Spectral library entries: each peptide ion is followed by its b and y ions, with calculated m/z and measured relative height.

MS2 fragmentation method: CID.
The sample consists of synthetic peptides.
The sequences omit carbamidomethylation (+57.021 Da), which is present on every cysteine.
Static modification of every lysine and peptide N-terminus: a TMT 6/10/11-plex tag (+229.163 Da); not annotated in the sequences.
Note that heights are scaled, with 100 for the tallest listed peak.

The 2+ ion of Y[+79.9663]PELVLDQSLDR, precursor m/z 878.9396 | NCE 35
403.230  2 [y(3)]
473.200  44 [b(1)]
490.262  6 [y(4)]
529.796  2 [y(9)^2]
570.253  2 [b(2)]
618.321  50 [y(5)]
642.843  3 [y(11)^2]
699.295  14 [b(3)]
733.348  17 [y(6)]
812.379  16 [b(4)]
846.432  100 [y(7)]
911.448  23 [b(5)]
945.500  13 [y(8)]
1024.532  18 [b(6)]
1058.584  14 [y(9)]
1139.559  75 [b(7)]
1187.627  3 [y(10)]
1267.617  11 [b(8)]
1284.679  54 [y(11)]
1582.760  18 [b(11)]

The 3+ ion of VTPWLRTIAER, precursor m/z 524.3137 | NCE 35
175.119  25 [y(1)]
304.162  1 [y(2)]
329.239  10 [b(1)]
373.219  1 [y(6)^2]
375.199  10 [y(3)]
430.286  27 [b(2)]
488.283  12 [y(4)]
491.805  27 [b(6)^2]
542.329  7 [b(7)^2]
571.327  15 [y(9)^2]
589.330  33 [y(5)]
598.871  15 [b(8)^2]
621.851  10 [y(10)^2]
634.390  30 [b(9)^2]
698.911  100 [b(10)^2]
713.418  25 [b(4)]
826.502  7 [b(5)]
1242.695  1 [y(10)]

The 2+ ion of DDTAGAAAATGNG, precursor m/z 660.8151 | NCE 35
190.082  2 [y(2)]
247.104  5 [y(3)]
345.197  11 [b(1)]
348.151  28 [y(4)]
419.188  23 [y(5)]
460.224  8 [b(2)]
490.226  25 [y(6)]
561.263  26 [y(7)]
632.309  29 [b(4)]
689.330  12 [b(5)]
760.367  38 [b(6)]
831.405  62 [b(7)]
861.406  3 [y(11)]
902.442  82 [b(8)]
973.479  100 [b(9)]
976.433  5 [y(12)]
1074.526  25 [b(10)]
1131.548  12 [b(11)]

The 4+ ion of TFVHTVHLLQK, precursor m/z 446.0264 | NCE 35
252.671  7 [y(2)^2]
309.213  11 [y(3)^2]
351.201  7 [b(7)^3]
356.564  1 [y(7)^3]
357.710  9 [b(4)^2]
365.755  5 [y(4)^2]
376.276  36 [y(1)]
388.896  28 [b(8)^3]
402.250  13 [y(8)^3]
408.234  4 [b(5)^2]
426.590  34 [b(9)^3]
434.284  3 [y(5)^2]
435.273  6 [y(9)^3]
457.768  2 [b(6)^2]
469.277  15 [b(10)^3]
478.286  7 [b(2)]
483.819  3 [y(6)^2]
504.334  96 [y(2)]
526.298  100 [b(7)^2]
534.342  21 [y(7)^2]
577.355  17 [b(3)]
582.840  90 [b(8)^2]
602.872  11 [y(8)^2]
617.418  11 [y(3)]
639.382  17 [b(9)^2]
730.502  2 [y(4)]
914.530  4 [b(6)]

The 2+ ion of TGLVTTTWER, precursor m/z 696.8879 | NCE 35
304.162  2 [y(2)]
331.218  40 [b(1)]
388.239  35 [b(2)]
490.241  15 [y(3)]
501.323  88 [b(3)]
503.272  5 [y(8)^2]
531.783  2 [y(9)^2]
591.289  15 [y(4)]
600.392  80 [b(4)]
701.440  22 [b(5)]
793.384  55 [y(6)]
802.487  38 [b(6)]
892.452  75 [y(7)]
903.535  48 [b(7)]
1005.536  20 [y(8)]
1062.558  100 [y(9)]
1089.614  22 [b(8)]
1218.657  83 [b(9)]